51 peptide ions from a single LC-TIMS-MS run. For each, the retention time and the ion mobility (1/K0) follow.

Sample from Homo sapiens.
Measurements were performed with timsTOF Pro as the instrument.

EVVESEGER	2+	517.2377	16.2	0.837
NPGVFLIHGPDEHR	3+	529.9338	42.4	0.817
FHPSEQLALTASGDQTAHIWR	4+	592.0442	56.8	0.852
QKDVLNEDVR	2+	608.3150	24.6	0.920
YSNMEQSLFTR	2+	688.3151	51.5	0.970
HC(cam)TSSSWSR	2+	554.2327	0.7	0.854
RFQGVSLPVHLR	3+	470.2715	49.9	0.829
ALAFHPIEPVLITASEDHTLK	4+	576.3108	71.8	0.924
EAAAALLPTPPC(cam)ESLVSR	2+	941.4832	70.6	1.134
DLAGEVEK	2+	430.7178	30.0	0.797
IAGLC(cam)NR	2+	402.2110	22.5	0.758
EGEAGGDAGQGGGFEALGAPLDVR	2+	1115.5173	70.8	1.229
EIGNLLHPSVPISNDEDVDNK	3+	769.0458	62.1	0.924
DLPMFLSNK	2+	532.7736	66.6	0.872
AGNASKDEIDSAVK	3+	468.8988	22.1	0.781
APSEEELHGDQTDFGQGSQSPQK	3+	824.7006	35.0	0.936
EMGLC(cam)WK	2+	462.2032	47.4	0.800
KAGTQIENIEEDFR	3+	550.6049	50.0	0.836
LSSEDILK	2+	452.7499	41.4	0.807
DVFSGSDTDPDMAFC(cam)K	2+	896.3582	63.8	1.089
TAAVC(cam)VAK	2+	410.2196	16.3	0.761
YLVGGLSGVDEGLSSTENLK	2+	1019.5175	71.2	1.224
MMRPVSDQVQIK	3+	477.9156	36.8	0.818
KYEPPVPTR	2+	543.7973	26.1	0.857
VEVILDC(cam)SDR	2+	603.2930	42.8	0.927
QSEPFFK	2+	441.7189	36.4	0.828
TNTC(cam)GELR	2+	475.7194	12.4	0.815
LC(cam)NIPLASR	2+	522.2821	42.0	0.842
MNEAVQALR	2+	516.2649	32.7	0.849
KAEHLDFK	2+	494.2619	11.9	0.830
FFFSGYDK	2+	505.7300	55.8	0.837
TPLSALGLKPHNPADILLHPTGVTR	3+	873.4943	70.5	1.120
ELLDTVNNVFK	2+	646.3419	71.3	0.957
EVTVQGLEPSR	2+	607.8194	41.4	0.913
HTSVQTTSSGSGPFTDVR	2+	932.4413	33.8	1.114
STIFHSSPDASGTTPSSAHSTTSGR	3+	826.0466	28.3	0.971
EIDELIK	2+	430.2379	43.3	0.837
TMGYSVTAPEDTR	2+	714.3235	39.7	0.992
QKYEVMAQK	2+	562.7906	18.1	0.876
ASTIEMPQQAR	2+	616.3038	33.8	0.895
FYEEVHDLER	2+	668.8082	39.8	0.986
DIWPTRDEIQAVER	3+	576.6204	61.1	0.808
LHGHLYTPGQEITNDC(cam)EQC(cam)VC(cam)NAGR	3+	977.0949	42.2	0.992
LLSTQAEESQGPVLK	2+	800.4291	44.7	1.049
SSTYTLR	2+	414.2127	21.0	0.770
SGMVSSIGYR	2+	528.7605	37.6	0.837
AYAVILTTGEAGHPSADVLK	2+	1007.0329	59.0	1.268
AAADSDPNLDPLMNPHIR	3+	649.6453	57.9	0.905
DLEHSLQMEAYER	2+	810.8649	54.5	1.068
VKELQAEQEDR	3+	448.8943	17.6	0.772
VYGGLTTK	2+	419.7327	24.1	0.778